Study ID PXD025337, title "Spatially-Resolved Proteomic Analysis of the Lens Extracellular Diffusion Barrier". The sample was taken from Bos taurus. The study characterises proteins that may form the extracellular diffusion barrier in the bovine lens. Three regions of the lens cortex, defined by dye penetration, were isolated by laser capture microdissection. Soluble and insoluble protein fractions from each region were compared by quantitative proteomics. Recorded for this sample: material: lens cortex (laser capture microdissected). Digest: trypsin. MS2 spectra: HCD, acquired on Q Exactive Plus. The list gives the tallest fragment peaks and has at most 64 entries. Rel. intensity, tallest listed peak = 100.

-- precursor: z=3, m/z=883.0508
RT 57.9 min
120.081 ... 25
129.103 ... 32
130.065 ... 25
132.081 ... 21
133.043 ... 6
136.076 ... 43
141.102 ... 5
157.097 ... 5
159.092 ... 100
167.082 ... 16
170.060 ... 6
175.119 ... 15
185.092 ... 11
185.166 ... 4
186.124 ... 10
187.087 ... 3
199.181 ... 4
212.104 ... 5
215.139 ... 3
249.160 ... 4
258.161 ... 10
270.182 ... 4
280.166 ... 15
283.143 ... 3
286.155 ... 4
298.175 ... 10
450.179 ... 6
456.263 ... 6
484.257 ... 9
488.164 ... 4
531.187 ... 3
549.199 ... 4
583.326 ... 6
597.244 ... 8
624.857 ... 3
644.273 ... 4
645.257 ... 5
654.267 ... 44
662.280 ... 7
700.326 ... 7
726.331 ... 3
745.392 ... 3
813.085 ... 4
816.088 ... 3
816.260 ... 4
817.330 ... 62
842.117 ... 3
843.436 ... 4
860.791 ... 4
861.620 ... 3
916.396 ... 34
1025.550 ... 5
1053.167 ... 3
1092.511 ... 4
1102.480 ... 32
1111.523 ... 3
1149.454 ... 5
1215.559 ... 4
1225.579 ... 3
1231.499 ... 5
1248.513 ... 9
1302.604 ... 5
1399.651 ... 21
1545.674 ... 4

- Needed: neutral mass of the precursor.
  2646.131 Da [(m/z − 1.00728) × 3].

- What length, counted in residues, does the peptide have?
  22 amino acid residues.

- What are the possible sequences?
  GNTM[+15.9949]EIQEDDVPSLWVYGFC[+57.0215]DR
Confidence: confident, 99%

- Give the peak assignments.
  y1 175.12; y3 450.18; y4 597.24; y5 654.27; y6 817.33; y7 916.40; y8 1102.48; y9 1215.56; y10 1302.60; y11 1399.65; y11^2 700.33; b5 549.20; b6 662.28; b10 1149.45; b11 1248.51; b14 1545.67; b5-18 531.19; b6-18 644.27; b6-17 645.26; b11-17 1231.50; internal PS-28 157.10; internal PS-18 167.08; internal PS 185.09; internal WV-28 258.16; internal PSL-18 280.17; internal WV 286.16; internal PSL 298.18; internal PSLW 484.26; internal QEDD 488.16; internal PSLWV 583.33; F immonium 120.08; C(cam) immonium 133.04; Y immonium 136.08; W immonium 159.09

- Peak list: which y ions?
  y1, y3, y4, y5, y6, y7, y8, y9, y10 and y11.

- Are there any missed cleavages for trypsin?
  None were missed.